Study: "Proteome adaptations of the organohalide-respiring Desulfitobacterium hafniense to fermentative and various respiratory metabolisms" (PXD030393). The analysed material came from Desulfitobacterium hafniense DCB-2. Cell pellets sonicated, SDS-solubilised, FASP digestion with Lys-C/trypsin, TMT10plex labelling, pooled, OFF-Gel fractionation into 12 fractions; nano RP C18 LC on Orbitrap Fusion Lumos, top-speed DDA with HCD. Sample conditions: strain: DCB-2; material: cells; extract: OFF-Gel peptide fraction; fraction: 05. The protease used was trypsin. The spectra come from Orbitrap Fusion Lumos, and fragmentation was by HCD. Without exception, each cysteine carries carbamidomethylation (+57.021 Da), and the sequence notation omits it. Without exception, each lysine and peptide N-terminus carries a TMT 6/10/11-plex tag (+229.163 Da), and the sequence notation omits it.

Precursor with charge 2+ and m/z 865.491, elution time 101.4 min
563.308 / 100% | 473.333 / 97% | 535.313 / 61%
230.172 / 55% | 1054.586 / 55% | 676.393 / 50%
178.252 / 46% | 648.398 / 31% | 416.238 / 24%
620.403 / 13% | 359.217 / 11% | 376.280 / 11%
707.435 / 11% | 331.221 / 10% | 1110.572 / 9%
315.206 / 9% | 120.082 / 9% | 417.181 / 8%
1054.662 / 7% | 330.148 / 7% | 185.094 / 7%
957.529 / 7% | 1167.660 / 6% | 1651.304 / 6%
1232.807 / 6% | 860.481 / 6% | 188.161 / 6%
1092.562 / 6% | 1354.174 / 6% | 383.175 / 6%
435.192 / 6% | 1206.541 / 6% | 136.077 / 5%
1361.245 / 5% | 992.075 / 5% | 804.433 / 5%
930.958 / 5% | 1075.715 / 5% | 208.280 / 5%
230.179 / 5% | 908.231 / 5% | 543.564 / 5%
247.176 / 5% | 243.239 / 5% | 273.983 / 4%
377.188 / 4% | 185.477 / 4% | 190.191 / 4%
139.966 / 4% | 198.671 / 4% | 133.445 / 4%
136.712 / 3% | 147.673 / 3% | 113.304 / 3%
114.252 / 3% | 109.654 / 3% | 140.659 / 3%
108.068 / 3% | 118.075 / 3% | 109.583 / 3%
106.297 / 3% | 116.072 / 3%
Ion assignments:
376.280 → y1
473.333 → y2
620.403 → y3
707.435 → y4
957.529 → y6
1054.586 → y7
359.217 → b1
416.238 → b2
563.308 → b3
676.393 → b4
860.481 → b6
1110.572 → b8
1092.562 → b8-H2O
331.221 → a1
535.313 → a3
648.398 → a4
185.094 → internal PS
435.192 → internal PSYS
120.082 → F immonium
136.077 → Y immonium
230.172 → intact tag
Assignment: EGFIPSYSFPK (very high)
Modifications: only the fixed ones | Formula: C78[13C]8H126N14[15N]2O21 | Calculated monoisotopic mass: 1728.9493 Da | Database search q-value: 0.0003 | Source protein: DEAD/DEAH box helicase domain protein (Dhaf_0631, B8FV51) | Species: Desulfitobacterium hafniense | Order taken from the database: none